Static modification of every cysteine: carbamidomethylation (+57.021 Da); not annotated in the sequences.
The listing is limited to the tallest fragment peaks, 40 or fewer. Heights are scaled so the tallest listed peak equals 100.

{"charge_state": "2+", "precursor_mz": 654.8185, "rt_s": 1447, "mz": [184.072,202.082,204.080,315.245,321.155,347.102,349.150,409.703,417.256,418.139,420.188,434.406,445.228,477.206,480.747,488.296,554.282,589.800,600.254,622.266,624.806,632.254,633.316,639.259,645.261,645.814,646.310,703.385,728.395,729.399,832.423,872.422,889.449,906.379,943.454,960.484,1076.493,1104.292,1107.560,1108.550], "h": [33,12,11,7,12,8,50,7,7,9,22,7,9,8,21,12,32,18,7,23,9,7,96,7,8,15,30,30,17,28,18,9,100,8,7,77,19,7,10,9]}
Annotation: 184.072 -> b2-H2O, 202.082 -> b2, 321.155 -> a3, 349.150 -> b3, 417.256 -> y3, 420.188 -> b4, 445.228 -> y8^2, 477.206 -> b5, 480.747 -> y9^2, 488.296 -> y4, 554.282 -> y10^2, 589.800 -> y11^2, 645.814 -> parent-H2O^2, 646.310 -> parent-NH3^2, 703.385 -> y6, 832.423 -> y7, 872.422 -> y8-NH3, 889.449 -> y8, 943.454 -> y9-NH3, 960.484 -> y9, 1107.560 -> y10
Best match: (carb)-SAFAGESQANRK
Reliability: good
Elemental formula: C53H85N19O20 | Calculated mass: 1307.6218 Da | Precursor error: +0.5 ppm | Protein match: Rubrerythrin (cbdbA358, A0A916KLW9) | Taxon: Dehalococcoides mccartyi | Precursor neutral mass: 1307.622 Da | Residues the ladder does not order: S7-Q8, N10-K12

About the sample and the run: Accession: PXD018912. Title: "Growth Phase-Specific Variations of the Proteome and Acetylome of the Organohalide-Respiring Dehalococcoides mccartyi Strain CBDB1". The material is from Dehalococcoides mccartyi CBDB1. The sample: strain: CBDB1; material: cells; medium: carbonate-buffered synthetic medium with acetate, hydrogen and 1,2,3-trichlorobenzene. The digestion used trypsin.